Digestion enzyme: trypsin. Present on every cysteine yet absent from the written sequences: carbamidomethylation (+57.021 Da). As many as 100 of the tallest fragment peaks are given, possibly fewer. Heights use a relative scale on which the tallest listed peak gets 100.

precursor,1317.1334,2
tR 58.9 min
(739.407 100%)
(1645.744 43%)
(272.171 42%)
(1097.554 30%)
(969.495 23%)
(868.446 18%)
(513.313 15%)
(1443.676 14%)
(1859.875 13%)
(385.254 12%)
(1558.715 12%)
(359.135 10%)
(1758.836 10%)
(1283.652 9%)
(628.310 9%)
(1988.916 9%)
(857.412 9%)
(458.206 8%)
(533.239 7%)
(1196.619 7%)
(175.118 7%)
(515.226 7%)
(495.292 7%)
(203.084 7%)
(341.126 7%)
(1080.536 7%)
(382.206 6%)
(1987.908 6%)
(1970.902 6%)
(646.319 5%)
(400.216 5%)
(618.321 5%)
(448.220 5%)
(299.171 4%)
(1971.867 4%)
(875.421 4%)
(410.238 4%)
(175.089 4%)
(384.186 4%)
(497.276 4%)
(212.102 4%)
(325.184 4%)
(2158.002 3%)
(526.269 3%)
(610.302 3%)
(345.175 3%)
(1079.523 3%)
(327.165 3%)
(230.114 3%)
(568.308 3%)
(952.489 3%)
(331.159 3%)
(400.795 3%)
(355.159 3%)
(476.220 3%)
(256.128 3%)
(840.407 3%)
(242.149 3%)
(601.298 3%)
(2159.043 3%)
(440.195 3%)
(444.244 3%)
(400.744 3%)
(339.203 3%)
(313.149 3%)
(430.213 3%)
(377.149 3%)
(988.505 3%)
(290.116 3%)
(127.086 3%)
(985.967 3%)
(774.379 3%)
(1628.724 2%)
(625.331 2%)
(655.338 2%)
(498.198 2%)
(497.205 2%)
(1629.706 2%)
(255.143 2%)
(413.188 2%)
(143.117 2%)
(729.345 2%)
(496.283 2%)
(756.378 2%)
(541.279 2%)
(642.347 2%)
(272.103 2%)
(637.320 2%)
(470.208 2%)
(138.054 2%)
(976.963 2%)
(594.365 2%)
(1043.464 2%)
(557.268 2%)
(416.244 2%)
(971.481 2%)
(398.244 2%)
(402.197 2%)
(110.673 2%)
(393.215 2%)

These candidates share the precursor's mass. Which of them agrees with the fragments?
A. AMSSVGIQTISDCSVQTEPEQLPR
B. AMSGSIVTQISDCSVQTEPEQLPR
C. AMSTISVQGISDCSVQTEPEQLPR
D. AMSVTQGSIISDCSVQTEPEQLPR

A fits best. Series b and y, matched ions: 27 for A, 21 for B, 19 for C and 19 for D.

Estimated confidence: near certain
Peak identities: y1 = 175.118 | y2 = 272.171 | y3 = 385.254 | y4 = 513.313 | y5 = 642.347 | y6 = 739.407 | y7 = 868.446 | y8 = 969.495 | y9 = 1097.554 | y10 = 1196.619 | y11 = 1283.652 | y12 = 1443.676 | y13 = 1558.715 | y14 = 1645.744 | y15 = 1758.836 | y16 = 1859.875 | y17 = 1987.908 | y19++ = 1079.523 | b2 = 203.084 | b3 = 290.116 | b4 = 377.149 | b5 = 476.220 | b6 = 533.239 | b7 = 646.319 | b8 = 774.379 | b9 = 875.421 | b10 = 988.505 | y2-NH3 = 255.143 | y4-NH3 = 496.283 | y5-NH3 = 625.331 | y9-NH3 = 1080.536 | y14-NH3 = 1628.724 | y17-NH3 = 1970.902 | y17-NH3++ = 985.967 | b3-H2O = 272.103 | b4-H2O = 359.135 | b5-H2O = 458.206 | b6-H2O = 515.226 | b7-H2O = 628.310 | b8-H2O = 756.378 | b9-H2O = 857.412 | b10-NH3 = 971.481 | a2 = 175.089 | a5 = 448.220 | a7 = 618.321 | internal-QT-H2O = 212.102 | internal-QT = 230.114 | internal-IQ = 242.149 | internal-GIQ = 299.171 | internal-SSVG = 331.159 | internal-QLP = 339.203 | internal-PEQ = 355.159 | internal-VGIQ = 398.244 | internal-GIQT = 400.216 | y14-NH3 M+1 = 1629.706 | y17 M+1 = 1988.916